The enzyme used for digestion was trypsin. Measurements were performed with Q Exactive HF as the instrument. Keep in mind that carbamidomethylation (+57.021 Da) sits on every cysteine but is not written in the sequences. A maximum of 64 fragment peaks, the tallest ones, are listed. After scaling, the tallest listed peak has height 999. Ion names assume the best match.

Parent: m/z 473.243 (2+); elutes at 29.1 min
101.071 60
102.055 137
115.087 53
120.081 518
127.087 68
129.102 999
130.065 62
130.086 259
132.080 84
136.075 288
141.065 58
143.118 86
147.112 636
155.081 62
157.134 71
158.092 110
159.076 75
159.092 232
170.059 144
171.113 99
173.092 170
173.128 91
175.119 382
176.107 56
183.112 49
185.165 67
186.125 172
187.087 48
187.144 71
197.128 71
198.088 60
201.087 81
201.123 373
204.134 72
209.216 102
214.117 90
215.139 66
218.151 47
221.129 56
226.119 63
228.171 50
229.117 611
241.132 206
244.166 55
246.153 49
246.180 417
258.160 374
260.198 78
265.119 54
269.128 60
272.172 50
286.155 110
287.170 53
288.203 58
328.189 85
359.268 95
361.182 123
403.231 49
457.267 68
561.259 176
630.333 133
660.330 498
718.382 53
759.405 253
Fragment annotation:
102.055 Imm-E
158.092 y1-NH3
159.092 Imm-W
175.119 y1
258.160 a2
286.155 b2
361.182 y3
561.259 y5
660.330 y6
759.405 y7
Potential peptides:
1) WVVAQ(+0.98)GER	98%
Chemical formula: C42H64N12O13 | Theoretical neutral mass: 944.4716 Da | Bond coverage: 5 of 7 | Measured neutral mass: 944.471 Da | Order taken from the database: A4-Q5, G6-E7